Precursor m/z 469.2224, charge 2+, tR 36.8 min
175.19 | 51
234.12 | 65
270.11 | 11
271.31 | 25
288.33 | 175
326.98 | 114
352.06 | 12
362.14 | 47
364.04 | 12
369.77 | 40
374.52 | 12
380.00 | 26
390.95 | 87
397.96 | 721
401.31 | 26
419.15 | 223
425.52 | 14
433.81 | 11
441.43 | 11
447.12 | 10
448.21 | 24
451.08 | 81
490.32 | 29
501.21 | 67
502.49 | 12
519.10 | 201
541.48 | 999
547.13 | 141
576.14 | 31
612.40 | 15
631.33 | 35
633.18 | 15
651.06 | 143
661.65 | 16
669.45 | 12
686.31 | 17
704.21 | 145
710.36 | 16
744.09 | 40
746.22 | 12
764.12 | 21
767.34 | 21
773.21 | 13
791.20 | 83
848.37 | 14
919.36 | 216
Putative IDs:
- GIGYGAGGASGA	99%
Modifications: none
Formula: C39H60N12O15
Calculated mass: 936.4301 Da
Mass error: +0.1 ppm
Explained intensity: 28%
Backbone bonds with an ion: 7 of 11
Taxon: Nephila pilipes
Order taken from the database: G1-I2, G3-Y4, G8-A9, G11-A12
Labelled peaks: 234.12 (y3), 362.14 (y5), 419.15 (y6), 490.32 (y7), 547.13 (y8), 767.34 (y10), 390.95 (b4), 448.21 (b5), 519.10 (b6), 576.14 (b7), 704.21 (b9), 791.20 (b10), 501.21 (b6-H2O)

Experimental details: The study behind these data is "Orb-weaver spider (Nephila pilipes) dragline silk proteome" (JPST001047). Organism(s): Nephila pilipes. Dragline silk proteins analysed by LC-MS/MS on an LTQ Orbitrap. Sample details: material: dragline silk. Peptides were produced with trypsin as the protease. Spectra were acquired on LTQ Orbitrap. Low-resolution MS/MS; allow 0.5 m/z on fragment masses.